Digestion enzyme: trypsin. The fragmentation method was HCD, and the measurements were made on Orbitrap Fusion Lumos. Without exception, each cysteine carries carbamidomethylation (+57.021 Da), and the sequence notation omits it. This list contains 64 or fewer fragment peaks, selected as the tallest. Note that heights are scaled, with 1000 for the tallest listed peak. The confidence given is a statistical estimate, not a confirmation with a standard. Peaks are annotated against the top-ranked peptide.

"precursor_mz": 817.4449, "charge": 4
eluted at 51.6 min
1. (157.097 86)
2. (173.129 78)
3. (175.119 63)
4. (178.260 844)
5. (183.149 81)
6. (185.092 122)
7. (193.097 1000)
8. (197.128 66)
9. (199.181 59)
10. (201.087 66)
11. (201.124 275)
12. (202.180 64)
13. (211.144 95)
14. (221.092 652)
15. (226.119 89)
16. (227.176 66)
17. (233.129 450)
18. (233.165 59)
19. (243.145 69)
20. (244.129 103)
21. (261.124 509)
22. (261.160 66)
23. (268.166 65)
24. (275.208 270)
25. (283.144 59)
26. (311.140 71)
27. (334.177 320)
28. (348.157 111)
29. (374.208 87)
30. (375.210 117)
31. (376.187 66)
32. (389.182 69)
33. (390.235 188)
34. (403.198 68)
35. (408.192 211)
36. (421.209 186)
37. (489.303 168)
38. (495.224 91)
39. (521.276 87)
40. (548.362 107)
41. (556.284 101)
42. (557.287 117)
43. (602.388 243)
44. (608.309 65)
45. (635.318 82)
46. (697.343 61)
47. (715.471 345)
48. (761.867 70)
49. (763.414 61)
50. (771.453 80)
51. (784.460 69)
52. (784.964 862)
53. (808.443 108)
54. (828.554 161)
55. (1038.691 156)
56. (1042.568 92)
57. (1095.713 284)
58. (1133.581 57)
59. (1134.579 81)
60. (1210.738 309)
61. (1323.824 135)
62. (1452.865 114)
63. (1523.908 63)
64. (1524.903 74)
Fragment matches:
275.208  y2
390.235  y3
489.303  y4
602.388  y5
715.471  y6
828.554  y7
1038.691  y9
1095.713  y10
548.362  y10 2+
1210.738  y11
1323.824  y12
1452.865  y13
1523.908  y14
221.092  b2
334.177  b3
421.209  b4
403.198  b4-H2O
193.097  a2
157.097  internal SP-CO
173.129  internal LS-CO
183.149  internal PL-CO
185.092  internal SP
199.181  internal LI-CO
201.087  internal AE
201.124  internal LS
211.144  internal PL
227.176  internal LI
233.129  internal PY-CO
233.165  internal FI-CO
243.145  internal NK
244.129  internal DK
261.124  internal PY
261.160  internal FI
268.166  internal GPL
283.144  internal YF-CO
311.140  internal YF
348.157  internal SPY
408.192  internal PYF
495.224  internal SPYF
521.276  internal PYFI
635.318  internal PYFIN
763.414  internal PYFINK
1524.903  y14 isotope
Putative peptide: GYLSPYFINKPDTM(ox)VAELDGPLILLVDKK picked at isotope +1 (prob. 0.95)
Mods: oxidation on M14
Formula: C152H241N33O44S
Calculated mass: 3264.7356 Da
Bonds covered: 15 of 28
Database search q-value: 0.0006
Precursor neutral mass: 3265.750 Da (M+1 peak)